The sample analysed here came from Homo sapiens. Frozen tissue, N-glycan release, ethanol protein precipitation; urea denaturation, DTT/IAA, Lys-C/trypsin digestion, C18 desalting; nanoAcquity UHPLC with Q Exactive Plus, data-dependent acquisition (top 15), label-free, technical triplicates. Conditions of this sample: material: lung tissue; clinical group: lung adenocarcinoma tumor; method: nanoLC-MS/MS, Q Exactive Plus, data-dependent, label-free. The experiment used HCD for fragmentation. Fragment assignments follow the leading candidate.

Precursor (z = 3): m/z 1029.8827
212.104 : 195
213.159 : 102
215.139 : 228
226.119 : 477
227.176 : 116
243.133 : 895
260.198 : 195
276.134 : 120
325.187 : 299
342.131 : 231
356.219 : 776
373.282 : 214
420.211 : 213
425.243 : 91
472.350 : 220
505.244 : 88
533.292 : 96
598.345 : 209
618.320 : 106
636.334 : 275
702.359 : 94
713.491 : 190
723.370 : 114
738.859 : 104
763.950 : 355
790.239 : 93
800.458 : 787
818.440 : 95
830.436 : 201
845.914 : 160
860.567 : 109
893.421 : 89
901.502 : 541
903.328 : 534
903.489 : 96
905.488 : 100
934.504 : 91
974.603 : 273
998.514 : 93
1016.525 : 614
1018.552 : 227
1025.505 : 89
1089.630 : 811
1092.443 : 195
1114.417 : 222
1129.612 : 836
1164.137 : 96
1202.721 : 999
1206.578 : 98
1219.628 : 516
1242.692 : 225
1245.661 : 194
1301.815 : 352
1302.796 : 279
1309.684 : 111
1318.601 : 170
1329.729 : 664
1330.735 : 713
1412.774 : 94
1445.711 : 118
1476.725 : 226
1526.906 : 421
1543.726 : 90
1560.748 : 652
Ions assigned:
260.20 y2+ +IK
373.28 y3+ +L
472.35 y4+ +V
713.49 y6+ +LQ
860.57 y7+ +F
974.60 y8+ +N
1089.63 y9+ +D
1202.72 y10+ +L
1526.91 y13+ +PQV
763.95 y13++
934.50 y16++ +PED
1309.68 y22++
243.13 b2+ +LE
356.22 b3+ +L
598.35 b5+ +LE
1219.63 b10+
1445.71 b12+ +PE
723.37 b12++
1560.75 b13+ +D
893.42 b15++ +PQ
1543.73 b13-NH3+
215.14 a2+
213.16 internal-VL
226.12 internal-PQ
227.18 internal-LL
325.19 internal-PQV
342.13 internal-PED
Likeliest peptide: LELLEYENKSPEDPQVLDNFLQVLIK as its M+1 isotope - probable
Modified residues: none
Intensity explained: 49%
Cleavages seen: 16 of 25
Observed mass: 3086.626 Da (M+1 peak)
Residues the ladder does not order: L1-E2, Y6-S10, P11-E12, P14-Q15, L21-Q22, I25-K26